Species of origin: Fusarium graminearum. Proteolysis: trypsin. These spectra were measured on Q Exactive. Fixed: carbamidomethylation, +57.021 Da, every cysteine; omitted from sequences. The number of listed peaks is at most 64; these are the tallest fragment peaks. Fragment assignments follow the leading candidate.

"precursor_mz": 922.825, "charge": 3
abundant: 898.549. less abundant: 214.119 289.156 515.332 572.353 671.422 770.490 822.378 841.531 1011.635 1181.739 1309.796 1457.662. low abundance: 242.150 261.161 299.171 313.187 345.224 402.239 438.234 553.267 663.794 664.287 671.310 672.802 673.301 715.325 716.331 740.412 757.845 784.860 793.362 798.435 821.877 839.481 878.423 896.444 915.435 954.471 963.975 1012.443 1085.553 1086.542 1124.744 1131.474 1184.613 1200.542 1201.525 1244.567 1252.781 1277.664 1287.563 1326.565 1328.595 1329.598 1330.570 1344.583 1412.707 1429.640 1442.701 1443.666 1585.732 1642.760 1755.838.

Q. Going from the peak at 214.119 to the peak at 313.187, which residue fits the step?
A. The peaks are 99.068 apart, matching valine (V) with residue mass 99.068.

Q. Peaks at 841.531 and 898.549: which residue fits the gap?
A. gap=57.018; residue=glycine (G); residue mass=57.021

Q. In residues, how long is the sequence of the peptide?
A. 29 amino acid residues.

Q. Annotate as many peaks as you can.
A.
| m/z | ion |
|---|---|
| 214.12 | b2 |
| 242.15 | internal-IGA |
| 299.17 | internal-GIGA |
| 313.19 | b3 |
| 345.22 | y3 |
| 515.33 | y5 |
| 572.35 | y6 |
| 663.79 | b13-H2O++ |
| 664.29 | b13-NH3++ |
| 671.31 | b6 |
| 671.42 | y7 |
| 672.80 | b13++ |
| 673.30 | b13++ iso1 |
| 757.85 | b15++ |
| 770.49 | y8 |
| 784.86 | b16-NH3++ |
| 793.36 | b16++ |
| 821.88 | b17++ |
| 822.38 | b17++ iso1 |
| 841.53 | y9 |
| 878.42 | b18++ |
| 898.55 | y10 |
| 954.47 | b20-H2O++ |
| 1011.64 | y11 |
| 1181.74 | y13 |
| 1200.54 | b11 |
| 1252.78 | y14 |
| 1287.56 | b12 |
| 1309.80 | y15 |
| 1326.57 | b13-H2O |
| 1344.58 | b13 |
| 1457.66 | b14 |
| 1585.73 | b16 |
| 1642.76 | b17 |
| 1755.84 | b18 |

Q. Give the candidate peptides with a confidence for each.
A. NVVDENFSHSASGIGAGLLGAVVGGLVAR
ID confidence: 0.99
Alternatives: none

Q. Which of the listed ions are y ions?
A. y3, y5, y6, y7, y8, y9, y10, y11, y13, y14 and y15.

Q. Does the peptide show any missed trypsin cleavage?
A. No site was missed.

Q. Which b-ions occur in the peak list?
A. b2, b3, b6, b11, b12, b13, b14, b15, b16, b17 and b18.